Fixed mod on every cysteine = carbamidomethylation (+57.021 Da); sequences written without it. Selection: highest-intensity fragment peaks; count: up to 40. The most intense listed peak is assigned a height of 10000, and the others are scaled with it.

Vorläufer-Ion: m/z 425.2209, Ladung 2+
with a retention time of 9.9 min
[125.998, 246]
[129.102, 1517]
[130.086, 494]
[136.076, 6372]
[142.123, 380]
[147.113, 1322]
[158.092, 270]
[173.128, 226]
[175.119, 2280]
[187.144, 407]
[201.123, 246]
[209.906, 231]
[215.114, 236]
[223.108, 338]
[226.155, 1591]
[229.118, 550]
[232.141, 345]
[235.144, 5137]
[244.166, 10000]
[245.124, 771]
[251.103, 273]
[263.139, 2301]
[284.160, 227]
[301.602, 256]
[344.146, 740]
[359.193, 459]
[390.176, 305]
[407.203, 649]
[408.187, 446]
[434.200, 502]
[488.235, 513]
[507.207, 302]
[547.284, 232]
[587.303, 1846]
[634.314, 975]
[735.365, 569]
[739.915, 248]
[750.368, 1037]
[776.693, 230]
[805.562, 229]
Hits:
  VYVEDPK | 99%
Formula: C39H60N8O13
Monoisotopic mass: 848.4280 Da
Matched intensity: 76%
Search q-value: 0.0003
Source protein: Alpha-2-macroglobulin (A2M, Q7SIH1)
Residues: 165-171
Fragment annotation: y2+ = 244.166, imm(Y) = 136.076, a2+ = 235.144, b2+ = 263.139, y5+ = 587.303, y2-H2O+ = 226.155, y1-H2O+ = 129.102, y1+ = 147.113, y6+ = 750.368, internal VED = 344.146, internal VE = 229.118, y4+ = 488.235, y1-NH3+ = 130.086, y3+ = 359.193, internal YVED = 507.207, internal VE-CO = 201.123

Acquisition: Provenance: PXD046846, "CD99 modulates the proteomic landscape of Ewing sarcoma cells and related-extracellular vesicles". Organism: Homo sapiens. Recorded for this sample: strain: TC-71; material: extracellular vesicles from cell culture medium; health: Ewing sarcoma; medium: IMDM with 10% vesicle-depleted fetal bovine serum; time: 24 h conditioning; extract: RIPA lysate, tryptic digest. Enzyme used for proteolysis: trypsin. Note that the instrument was Q Exactive.